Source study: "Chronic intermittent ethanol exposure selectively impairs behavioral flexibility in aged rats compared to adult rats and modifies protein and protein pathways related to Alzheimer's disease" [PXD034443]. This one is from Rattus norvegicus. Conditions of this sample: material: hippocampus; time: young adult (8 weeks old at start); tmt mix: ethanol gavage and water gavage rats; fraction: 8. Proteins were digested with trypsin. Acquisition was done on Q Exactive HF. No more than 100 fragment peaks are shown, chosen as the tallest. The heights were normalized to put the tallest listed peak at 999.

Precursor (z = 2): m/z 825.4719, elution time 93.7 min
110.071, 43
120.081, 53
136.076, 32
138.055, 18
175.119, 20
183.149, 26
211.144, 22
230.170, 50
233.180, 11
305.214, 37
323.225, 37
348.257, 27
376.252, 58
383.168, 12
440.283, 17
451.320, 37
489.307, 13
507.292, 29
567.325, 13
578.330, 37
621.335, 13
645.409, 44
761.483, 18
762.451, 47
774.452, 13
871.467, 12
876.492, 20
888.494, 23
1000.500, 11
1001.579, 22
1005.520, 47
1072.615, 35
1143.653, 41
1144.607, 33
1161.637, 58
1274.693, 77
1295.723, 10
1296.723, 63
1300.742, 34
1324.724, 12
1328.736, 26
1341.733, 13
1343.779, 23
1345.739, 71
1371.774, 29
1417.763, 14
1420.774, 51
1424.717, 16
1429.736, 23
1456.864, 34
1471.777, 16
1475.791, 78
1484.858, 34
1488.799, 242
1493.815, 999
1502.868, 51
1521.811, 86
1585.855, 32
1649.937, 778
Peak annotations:
mz,ion
1649.94,precursor
1274.69,y_11
1161.64,b_8
376.25,b_1
120.08,imm F
762.45,b_5
645.41,y_5
1143.65,y_10
305.21,tag ion
578.33,b_3
1072.62,y_9
1456.86,a_11
1484.86,b_11
1144.61,b_8-NH3
507.29,b_2
1371.77,b_10
348.26,a_1
1343.78,a_10
888.49,y_7
1001.58,y_8
876.49,b_6
621.34,b_9-NH3 2+
774.45,y_6
489.31,y_4
871.47,y_7-NH3
Suggested sequence: [+304.2071]-AMAAINERPIIF (0.99)
Modified residues: a TMTpro tag on the N-terminus
Elemental formula: C69[13C]7H125N17[15N]2O19S
Theoretical neutral mass: 1648.9295 Da
Precursor mass error: -0.2 ppm
Intensity explained: 41%
Species: Rattus norvegicus
Neutral mass: 1648.929 Da
Residues the ladder does not order: P9-I10